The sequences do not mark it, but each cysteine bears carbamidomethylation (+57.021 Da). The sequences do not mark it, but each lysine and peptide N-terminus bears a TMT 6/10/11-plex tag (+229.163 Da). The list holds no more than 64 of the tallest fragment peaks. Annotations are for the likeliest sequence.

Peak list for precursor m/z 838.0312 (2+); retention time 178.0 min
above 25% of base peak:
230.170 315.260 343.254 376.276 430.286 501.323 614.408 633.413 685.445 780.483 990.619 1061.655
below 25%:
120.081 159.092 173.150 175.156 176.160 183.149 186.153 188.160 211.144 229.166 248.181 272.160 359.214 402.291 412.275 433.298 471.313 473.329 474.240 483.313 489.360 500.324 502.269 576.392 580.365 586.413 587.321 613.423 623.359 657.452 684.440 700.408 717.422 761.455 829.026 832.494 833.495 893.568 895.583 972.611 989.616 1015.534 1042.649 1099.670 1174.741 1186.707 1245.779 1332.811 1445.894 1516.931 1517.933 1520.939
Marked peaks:
mz,ion
376.276,y1 +K
489.360,y2 +L
576.392,y3 +S
633.413,y4 +G
780.483,y5 +F
893.568,y6 +L
990.619,y7 +P
1061.655,y8 +A
1174.741,y9 +L
1245.779,y10 +A
1332.811,y11 +S
343.254,b1 +L
430.286,b2 +S
501.323,b3 +A
614.408,b4 +L
685.445,b5 +A
895.583,b7 +PL
1042.649,b8 +F
1099.670,b9 +G
1186.707,b10 +S
972.611,y7-H2O
412.275,b2-H2O
483.313,b3-H2O
315.260,a1
402.291,a2
473.329,a3
586.413,a4
657.452,a5
829.026,precursor-H2O 2+
183.149,internal PL-CO
211.144,internal PL
272.160,internal SAL
502.269,internal PLFGS
120.081,imm F
230.170,whole tag
ID: LSALAPLFGSLK (very high)
Molecular formula: C74[13C]8H137N15[15N]2O19; Monoisotopic mass: 1674.0486 Da; Precursor mass error: -0.4 ppm; Intensity explained: 84%; Cleavages seen: 11 of 11; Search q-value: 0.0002; Stretches of unproven order: none

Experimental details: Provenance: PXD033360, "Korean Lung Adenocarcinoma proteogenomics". The sample is from Homo sapiens. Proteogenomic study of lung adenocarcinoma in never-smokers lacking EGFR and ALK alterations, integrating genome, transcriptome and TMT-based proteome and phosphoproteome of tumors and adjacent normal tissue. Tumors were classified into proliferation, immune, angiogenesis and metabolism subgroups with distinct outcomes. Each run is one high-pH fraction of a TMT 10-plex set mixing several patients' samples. Sample details: material: lung tissue; clinical group: never-smoker lung adenocarcinoma without EGFR or ALK alteration; extract: tryptic peptides, high-pH reversed-phase fraction, global proteome; fraction: 17. The sample was digested using trypsin. The mass spectrometer used was Q Exactive, with HCD as the fragmentation method.